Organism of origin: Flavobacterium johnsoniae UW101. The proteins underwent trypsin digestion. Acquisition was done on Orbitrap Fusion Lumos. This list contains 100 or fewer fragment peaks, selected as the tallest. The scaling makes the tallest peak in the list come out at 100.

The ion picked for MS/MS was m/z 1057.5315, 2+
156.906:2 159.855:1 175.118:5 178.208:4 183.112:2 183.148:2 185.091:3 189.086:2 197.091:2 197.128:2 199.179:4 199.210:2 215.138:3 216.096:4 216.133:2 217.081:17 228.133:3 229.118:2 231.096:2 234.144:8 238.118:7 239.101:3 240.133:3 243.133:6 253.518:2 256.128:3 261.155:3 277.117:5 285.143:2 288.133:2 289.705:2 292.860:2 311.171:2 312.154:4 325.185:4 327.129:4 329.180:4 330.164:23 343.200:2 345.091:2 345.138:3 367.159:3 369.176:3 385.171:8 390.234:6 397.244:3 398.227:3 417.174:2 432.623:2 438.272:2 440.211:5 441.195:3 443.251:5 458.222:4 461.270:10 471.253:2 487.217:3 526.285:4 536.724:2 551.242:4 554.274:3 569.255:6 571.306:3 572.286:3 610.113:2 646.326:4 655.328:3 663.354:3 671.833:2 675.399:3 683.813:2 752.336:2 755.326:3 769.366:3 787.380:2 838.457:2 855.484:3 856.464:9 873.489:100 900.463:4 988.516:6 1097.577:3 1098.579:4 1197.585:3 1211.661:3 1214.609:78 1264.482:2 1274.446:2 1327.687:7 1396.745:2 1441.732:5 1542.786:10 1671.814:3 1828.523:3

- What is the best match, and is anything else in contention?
  SELLETNIPEDPINLFNR
Reliability: high

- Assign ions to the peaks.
  y1 = 175.118 | a2 = 189.086 | int EL-CO = 215.138 | int TN = 216.096 | b2 = 217.081 | int NI = 228.133 | int ET = 231.096 | int EL = 243.133 | int TNI-H2O = 311.171 | b3-H2O = 312.154 | int NIP = 325.185 | int ETN-H2O = 327.129 | int TNI = 329.180 | b3 = 330.164 | int ETN = 345.138 | int PINL = 438.272 | int DPIN = 440.211 | b4 = 443.251 | int LETN = 458.222 | b5-H2O = 554.274 | b5 = 572.286 | y5-NH3 = 646.326 | b6-H2O = 655.328 | y5 = 663.354 | b7-H2O = 769.366 | b7 = 787.380 | y7-NH3 = 856.464 | y7 = 873.489 | b8 = 900.463 | y8 = 988.516 | y10-NH3 = 1197.585 | y10 = 1214.609 | y11 = 1327.687 | y12 = 1441.732 | y13 = 1542.786 | y14 = 1671.814

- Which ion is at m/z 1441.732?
  The peak at m/z 1441.732 is assigned to y12, which represents the last 12 residues (NIPEDPINLFNR), charge 1+.

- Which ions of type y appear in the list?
  y1, y5, y7, y8, y10, y11, y12, y13 and y14.

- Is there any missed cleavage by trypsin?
  None present.